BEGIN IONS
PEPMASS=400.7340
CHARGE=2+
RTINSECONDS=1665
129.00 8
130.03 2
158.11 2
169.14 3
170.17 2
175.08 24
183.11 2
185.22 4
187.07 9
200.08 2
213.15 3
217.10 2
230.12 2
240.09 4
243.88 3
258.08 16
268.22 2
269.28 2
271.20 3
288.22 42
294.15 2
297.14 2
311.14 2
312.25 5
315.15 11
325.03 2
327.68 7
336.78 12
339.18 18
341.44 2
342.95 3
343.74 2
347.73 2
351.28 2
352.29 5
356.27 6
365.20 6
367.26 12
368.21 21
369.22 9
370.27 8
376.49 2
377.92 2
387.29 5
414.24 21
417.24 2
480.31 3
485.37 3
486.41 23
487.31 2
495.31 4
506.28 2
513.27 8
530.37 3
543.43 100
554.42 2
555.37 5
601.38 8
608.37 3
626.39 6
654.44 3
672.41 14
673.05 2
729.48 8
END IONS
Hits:
1) AGEGVVLR - confident
PTMs: none
Formula: C34H61N11O11
Precursor mass error: -2.2 ppm
Intensity explained: 65%
Cleavages seen: 7 of 7
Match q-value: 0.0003
Order not shown by the fragments: none
Annotated peaks: [(175.08, "y1"), (288.22, "y2"), (387.29, "y3"), (486.41, "y4"), (543.43, "y5"), (672.41, "y6"), (336.78, "y6^2"), (729.48, "y7"), (365.20, "y7^2"), (129.00, "b2"), (258.08, "b3"), (315.15, "b4"), (414.24, "b5"), (513.27, "b6"), (626.39, "b7"), (271.20, "y2-NH3"), (654.44, "y6-H2O"), (240.09, "b3-H2O"), (297.14, "b4-H2O"), (495.31, "b6-H2O"), (608.37, "b7-H2O"), (230.12, "a3"), (487.31, "y4 M+1")]

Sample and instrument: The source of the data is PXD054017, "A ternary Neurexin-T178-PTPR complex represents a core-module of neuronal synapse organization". Organisms in this study: Mus musculus and Rattus norvegicus. Multi-epitope affinity purifications with many antibodies against synaptic proteins, using solubilized mouse brain membranes, were analysed by label-free MS to map trans-synaptic protein networks; IgG and target-knockout APs serve as negative controls. Knockdown of the tetraspanin T178B in cultured neurons tested its role in the Neurexin-T178-PTPR core module. Conditions of this sample: material: brain membrane fraction; treatment: affinity purification with anti-NRX1A; method: Orbitrap Elite, CID top10. Digestion: trypsin. Peptide fragmentation: CID. Fragment masses are of low resolution, good to about 0.5 m/z.